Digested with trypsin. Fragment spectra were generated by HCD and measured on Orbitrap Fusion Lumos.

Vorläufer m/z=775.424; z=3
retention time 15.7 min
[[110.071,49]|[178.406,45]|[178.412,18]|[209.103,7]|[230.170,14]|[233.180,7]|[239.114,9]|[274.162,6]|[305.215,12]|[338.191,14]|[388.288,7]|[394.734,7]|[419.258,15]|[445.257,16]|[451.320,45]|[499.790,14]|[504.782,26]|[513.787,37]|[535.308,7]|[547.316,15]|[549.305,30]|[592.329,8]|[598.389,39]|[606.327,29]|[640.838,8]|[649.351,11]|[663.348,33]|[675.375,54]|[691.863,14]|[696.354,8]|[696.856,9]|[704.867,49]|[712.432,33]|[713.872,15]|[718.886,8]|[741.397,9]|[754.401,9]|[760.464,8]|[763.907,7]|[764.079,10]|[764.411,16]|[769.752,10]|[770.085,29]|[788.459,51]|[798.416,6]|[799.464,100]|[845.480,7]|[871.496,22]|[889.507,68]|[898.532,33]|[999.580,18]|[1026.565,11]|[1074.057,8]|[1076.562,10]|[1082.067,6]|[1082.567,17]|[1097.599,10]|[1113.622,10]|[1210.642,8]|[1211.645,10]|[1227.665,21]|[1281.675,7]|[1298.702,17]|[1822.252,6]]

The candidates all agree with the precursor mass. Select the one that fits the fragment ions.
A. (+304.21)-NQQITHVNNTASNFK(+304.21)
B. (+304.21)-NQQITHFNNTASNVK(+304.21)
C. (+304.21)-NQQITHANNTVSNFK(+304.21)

(C)
The counts of b and y ions that match are 12 for A, 9 for B and 22 for C.

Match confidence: 0.99
Marked peaks: {"110.071": "imm(H)", "209.103": "internal HA", "239.114": "internal TH", "305.215": "cleaved tag", "419.258": "b1", "451.320": "y1", "504.782": "b6-H2O²⁺", "513.787": "b6²⁺", "547.316": "b2", "549.305": "b7²⁺", "598.389": "y2", "606.327": "b8²⁺", "663.348": "b9²⁺", "675.375": "b3", "704.867": "b10-H2O²⁺", "712.432": "y3", "713.872": "b10²⁺", "754.401": "b11-H2O²⁺", "760.464": "a4", "769.752": "prec-NH3³⁺", "788.459": "b4", "798.416": "b12-NH3²⁺", "799.464": "y4", "871.496": "b5-H2O", "889.507": "b5", "898.532": "y5", "999.580": "y6", "1026.565": "b6", "1097.599": "b7", "1113.622": "y7", "1210.642": "y8-NH3", "1211.645": "b8", "1227.665": "y8", "1281.675": "y9-NH3", "1298.702": "y9"}